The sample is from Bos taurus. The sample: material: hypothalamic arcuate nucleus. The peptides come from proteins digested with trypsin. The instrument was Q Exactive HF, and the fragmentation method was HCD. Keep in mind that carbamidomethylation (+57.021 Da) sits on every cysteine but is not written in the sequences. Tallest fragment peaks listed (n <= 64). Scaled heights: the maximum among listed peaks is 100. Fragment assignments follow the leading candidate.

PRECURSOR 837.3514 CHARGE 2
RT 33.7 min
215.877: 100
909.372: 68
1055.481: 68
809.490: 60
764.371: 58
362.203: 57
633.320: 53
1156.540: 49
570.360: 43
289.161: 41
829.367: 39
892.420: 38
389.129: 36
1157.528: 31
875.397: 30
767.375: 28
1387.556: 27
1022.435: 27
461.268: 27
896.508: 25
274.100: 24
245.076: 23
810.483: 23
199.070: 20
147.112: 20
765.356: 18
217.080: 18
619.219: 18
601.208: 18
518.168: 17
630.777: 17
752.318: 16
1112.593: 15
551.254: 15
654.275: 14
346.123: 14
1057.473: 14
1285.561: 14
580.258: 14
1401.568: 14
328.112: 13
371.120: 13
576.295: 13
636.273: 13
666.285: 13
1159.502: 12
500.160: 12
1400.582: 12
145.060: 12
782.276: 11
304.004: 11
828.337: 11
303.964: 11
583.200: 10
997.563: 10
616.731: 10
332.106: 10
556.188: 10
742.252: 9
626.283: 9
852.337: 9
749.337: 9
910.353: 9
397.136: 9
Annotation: 147.11 = y1, 362.20 = y3, 461.27 = y4, 576.30 = y5, 633.32 = y6, 764.37 = y7, 892.42 = y8, 1055.48 = y9, 1156.54 = y10, 1285.56 = y11, 1400.58 = y12, 145.06 = b2, 274.10 = b3, 389.13 = b4, 518.17 = b5, 619.22 = b6, 782.28 = b7, 910.35 = b8, 875.40 = y8-NH3, 371.12 = b4-H2O, 500.16 = b5-H2O, 601.21 = b6-H2O, 828.34 = prec-H2O 2+, 217.08 = internal EN(+0.98)-CO, 245.08 = internal EN(+0.98), 328.11 = internal N(+0.98)ET-H2O, 346.12 = internal N(+0.98)ET
Sequence: SGEN(+0.98)ETYQMGDVSQK - high
Monoisotopic mass: 1672.6886 Da; Share of listed intensity explained: 46%; Cleavages seen: 12 of 14; Observed mass: 1672.688 Da; Stretches of unproven order: S1-G2, S13-Q14